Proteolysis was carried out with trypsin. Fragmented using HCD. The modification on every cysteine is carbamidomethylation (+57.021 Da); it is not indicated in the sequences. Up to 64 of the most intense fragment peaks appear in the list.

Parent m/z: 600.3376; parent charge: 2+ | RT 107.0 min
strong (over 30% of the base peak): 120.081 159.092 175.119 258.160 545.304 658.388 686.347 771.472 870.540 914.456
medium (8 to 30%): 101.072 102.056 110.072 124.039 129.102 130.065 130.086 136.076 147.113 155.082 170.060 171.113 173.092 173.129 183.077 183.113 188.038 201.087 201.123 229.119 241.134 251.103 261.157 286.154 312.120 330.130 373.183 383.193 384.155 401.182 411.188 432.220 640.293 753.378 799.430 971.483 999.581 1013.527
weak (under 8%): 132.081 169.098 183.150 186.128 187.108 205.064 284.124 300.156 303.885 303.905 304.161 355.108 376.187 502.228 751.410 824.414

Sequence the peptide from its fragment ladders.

Given a precursor m/z of 600.3376 and a charge of 2+, the neutral mass equals 1198.661 Da.

y-ion series, C-terminus onward, starting at 19.018 (water plus a proton):
y1 175.119: +156.101 = R
y2 304.161: +129.042 = perhaps E
y3 432.220: +128.059 = Q
y4 545.304: +113.084 = L/I
y5 658.388: +113.084 = L/I
y6 771.472: +113.084 = L/I
y7 870.540: +99.068 = V
y8 999.581: +129.041 = E
What is left from the last y ion to MH+: 200.09 = perhaps A + E (order unknown)

Series: b; read from: N-terminus; start: a proton (1.007):
b2 201.087: +200.080 = perhaps A + E (order unknown)
b3 330.130: +129.043 = E

Combined: [200.080 Da]EVLLLQ[129.042 Da]R. These steps give only the mass of each gap. Each L may be isoleucine.

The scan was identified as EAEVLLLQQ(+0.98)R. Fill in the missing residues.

EA accounts for the 200.080 gap (calc. 200.080).
Q(+0.98) accounts for the 129.042 gap (calc. 129.043).
The whole peptide comes to 1198.656 Da, against 1198.661 measured.

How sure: probable, 85%
Other possibilities: EAEVLLLQ(+0.98)QR - outside chance, 10%
Ions assigned for the first candidate:
imm(Q) 101.07
a1+ 102.06
a2+ 173.09
y1+ 175.12
b2-H2O+ 183.08
b2+ 201.09
internal AEV 300.16
y2+ 304.16
b3-H2O+ 312.12
b3+ 330.13
b4-H2O+ 411.19
y3+ 432.22
y4+ 545.30
y5+ 658.39
y6+ 771.47
y7+ 870.54
y8+ 999.58